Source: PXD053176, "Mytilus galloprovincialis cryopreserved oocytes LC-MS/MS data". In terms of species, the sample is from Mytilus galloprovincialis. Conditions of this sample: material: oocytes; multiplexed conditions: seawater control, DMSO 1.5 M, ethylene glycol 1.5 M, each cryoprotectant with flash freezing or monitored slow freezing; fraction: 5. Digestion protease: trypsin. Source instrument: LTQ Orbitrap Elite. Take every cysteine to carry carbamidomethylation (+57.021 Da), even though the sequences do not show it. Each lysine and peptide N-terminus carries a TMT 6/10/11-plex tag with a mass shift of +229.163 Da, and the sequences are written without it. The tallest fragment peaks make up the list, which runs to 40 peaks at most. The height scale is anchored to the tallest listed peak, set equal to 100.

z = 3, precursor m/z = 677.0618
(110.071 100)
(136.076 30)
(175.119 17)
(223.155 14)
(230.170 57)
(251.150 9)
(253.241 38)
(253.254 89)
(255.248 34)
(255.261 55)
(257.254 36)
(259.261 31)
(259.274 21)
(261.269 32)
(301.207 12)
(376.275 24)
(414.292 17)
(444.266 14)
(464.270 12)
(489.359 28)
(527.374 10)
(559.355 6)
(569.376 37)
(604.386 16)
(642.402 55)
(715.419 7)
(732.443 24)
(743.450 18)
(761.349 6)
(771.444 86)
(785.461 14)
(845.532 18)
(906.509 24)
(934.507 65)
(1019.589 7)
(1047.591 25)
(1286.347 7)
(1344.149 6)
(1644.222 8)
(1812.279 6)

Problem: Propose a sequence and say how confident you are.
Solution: AILDEYLHLQDIK (secure, 99%)

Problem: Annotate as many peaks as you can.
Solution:
immonium H	110.071
immonium Y	136.076
internal LH-CO	223.155
whole tag	230.170
internal LH	251.150
b1	301.207
y1	376.275
b2	414.292
y2	489.359
b3	527.374
y3	604.386
b4	642.402
y4-NH3	715.419
y4	732.443
a5	743.450
b5	771.444
y5	845.532
a6	906.509
b6	934.507
b7	1047.591

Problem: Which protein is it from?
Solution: eIF4G (A0A140D2S1), residues 1320 to 1332 (shared; other genes: 1).

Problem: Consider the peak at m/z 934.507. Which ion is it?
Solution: At m/z 934.507: b6, corresponding to the first 6 residues (AILDEY), charge 1+.

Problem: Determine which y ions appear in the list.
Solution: y1, y2, y3, y4 and y5.

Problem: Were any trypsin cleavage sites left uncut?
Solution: The peptide contains none.